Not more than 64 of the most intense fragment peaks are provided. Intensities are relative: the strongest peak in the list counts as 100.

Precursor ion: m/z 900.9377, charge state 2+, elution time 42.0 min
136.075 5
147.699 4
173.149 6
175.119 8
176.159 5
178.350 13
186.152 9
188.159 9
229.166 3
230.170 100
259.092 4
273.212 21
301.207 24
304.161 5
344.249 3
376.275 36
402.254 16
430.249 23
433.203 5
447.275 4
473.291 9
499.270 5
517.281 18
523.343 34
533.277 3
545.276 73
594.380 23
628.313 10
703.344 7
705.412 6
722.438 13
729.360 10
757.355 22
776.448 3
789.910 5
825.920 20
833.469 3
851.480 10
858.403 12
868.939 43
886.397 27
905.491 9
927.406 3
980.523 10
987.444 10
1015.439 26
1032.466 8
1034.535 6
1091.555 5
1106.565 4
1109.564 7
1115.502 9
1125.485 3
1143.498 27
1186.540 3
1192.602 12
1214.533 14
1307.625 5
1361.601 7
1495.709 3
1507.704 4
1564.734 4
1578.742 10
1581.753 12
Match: (+229.16)-AEDM(+15.99)EEEQAFK(+229.16)
Conf.: 0.99
PTMs: a TMT 6/10/11-plex tag on the N-terminus, oxidation on M4 and a TMT 6/10/11-plex tag on K11
Elemental formula: C71[13C]8H123N15[15N]2O28S
Calculated monoisotopic mass: 1799.8653 Da
Error: -2.5 ppm
Matched intensity: 72%
Bonds covered: 10 of 10
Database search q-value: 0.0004
Peptide ends: one end was not made by the enzyme
Assigned peaks:
ion	m/z
y1 +K(+229.16)	376.275
y2 +F	523.343
y3 +A	594.380
y4 +Q	722.438
y5 +E	851.480
y6 +E	980.523
y7 +E	1109.564
b1 +(+229.16)-A	301.207
b2 +E	430.249
b3 +D	545.276
y4-NH3	705.412
y5-H2O	833.469
y7-H2O	1091.555
y8-CH4SO	1192.602
y9-CH4SO	1307.625
b4-CH4SO	628.313
b5-CH4SO	757.355
b6-CH4SO	886.397
b7-CH4SO	1015.439
b8-CH4SO	1143.498
b9-CH4SO	1214.533
b10-CH4SO	1361.601
a1	273.212
a2	402.254
a3	517.281
precursor-CH4SO++	868.939
intact tag	230.170

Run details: Species listed for the study: Homo sapiens and Mus musculus. Conditions of this sample: material: patient-derived xenograft tumor; clinical group: ER-positive breast cancer; fraction: 04. enzyme=trypsin. Spectra were recorded on LTQ Orbitrap using HCD fragmentation.